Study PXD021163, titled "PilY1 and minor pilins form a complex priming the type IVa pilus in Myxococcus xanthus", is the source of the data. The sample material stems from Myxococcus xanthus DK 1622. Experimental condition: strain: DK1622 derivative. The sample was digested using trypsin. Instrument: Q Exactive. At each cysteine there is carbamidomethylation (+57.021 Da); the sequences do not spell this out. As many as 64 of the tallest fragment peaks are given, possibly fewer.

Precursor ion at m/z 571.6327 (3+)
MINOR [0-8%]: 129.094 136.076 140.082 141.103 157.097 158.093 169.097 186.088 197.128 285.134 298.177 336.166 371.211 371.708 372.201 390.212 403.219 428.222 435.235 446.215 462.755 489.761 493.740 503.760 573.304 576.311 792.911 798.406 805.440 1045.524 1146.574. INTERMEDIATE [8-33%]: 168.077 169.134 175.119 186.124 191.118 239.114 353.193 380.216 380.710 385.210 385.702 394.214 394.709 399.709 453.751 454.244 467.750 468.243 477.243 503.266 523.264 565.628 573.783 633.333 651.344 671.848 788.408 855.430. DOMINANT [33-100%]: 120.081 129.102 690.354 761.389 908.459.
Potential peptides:
* QGGKPVTHFAGGVSNTR (99%)
Modified residues: none | Mass error: +0.5 ppm | Matched intensity: 82% | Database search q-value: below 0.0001 | Organism: Myxococcus xanthus | Precursor neutral mass: 1711.876 Da
Annotation: 120.081 is imm. F, 129.102 is int(GV-CO), 157.097 is int(GV), 158.093 is a2+, 168.077 is b2-H2O+, 169.134 is int(PV-CO), 175.119 is y1+, 186.088 is b2+, 186.124 is int(GK), 197.128 is int(PV), 239.114 is int(TH), 285.134 is int(HF), 298.177 is int(PVT), 353.193 is b4-H2O+, 371.211 is b4+, 372.201 is y3-H2O+, 390.212 is y3+, 394.214 is b8-H2O++, 394.709 is b8-NH3++, 403.219 is b8++, 435.235 is int(PVTH), 446.215 is y9-NH3++, 467.750 is b9-H2O++, 468.243 is b9-NH3++, 477.243 is y4+, 503.266 is b10-H2O++, 503.760 is b10-NH3++, 523.264 is y10++, 565.628 is precursor-H2O+++, 573.783 is y11++, 576.311 is y5+, 633.333 is y6+, 651.344 is b7-NH3+, 671.848 is y13++, 690.354 is y7+, 761.389 is y8+, 788.408 is b8-NH3+, 792.911 is y16++, 805.440 is b8+, 908.459 is y9+, 1045.524 is y10+, 1146.574 is y11+